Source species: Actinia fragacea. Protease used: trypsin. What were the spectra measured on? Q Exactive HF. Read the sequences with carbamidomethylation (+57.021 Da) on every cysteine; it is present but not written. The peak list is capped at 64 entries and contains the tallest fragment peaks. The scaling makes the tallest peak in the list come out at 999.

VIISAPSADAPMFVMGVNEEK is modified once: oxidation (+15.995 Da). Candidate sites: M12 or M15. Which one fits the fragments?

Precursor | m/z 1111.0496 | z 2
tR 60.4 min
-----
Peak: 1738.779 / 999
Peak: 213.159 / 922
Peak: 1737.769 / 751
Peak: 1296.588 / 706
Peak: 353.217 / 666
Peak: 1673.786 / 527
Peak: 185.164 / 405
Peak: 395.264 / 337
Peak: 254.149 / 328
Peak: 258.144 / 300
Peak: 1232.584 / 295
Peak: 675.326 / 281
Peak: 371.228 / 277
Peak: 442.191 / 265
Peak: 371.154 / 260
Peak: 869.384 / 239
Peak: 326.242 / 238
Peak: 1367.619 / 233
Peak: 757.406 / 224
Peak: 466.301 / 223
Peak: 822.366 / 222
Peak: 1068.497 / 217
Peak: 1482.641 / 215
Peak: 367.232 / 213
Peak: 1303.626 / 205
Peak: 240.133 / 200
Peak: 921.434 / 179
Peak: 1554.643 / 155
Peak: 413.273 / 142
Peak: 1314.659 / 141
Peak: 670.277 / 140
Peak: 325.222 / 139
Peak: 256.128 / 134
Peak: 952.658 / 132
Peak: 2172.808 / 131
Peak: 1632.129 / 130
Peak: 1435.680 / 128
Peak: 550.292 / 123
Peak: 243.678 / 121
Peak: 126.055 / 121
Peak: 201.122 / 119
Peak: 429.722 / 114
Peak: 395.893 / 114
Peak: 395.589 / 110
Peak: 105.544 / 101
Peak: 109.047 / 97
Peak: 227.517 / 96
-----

M15 accounts for y7 at 822.366, y8 at 921.434 and y9 at 1068.497, which M12 cannot do. The site turns out to be M15: VIISAPSADAPMFVM(ox)GVNEEK.

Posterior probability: 99%
Labelled peaks: 675.326 (y6), 822.366 (y7), 921.434 (y8), 1068.497 (y9), 1296.588 (y11), 1367.619 (y12), 1482.641 (y13), 1737.769 (y16), 869.384 (y16++), 213.159 (b2), 326.242 (b3), 413.273 (b4), 258.144 (y2-H2O), 1232.584 (y11-CH4SO), 1303.626 (y12-CH4SO), 395.264 (b4-H2O), 466.301 (b5-H2O), 185.164 (a2), 201.122 (internal IS), 256.128 (internal SAP), 371.154 (internal PSAD), 442.191 (internal PSADA), 1738.779 (y16 13C)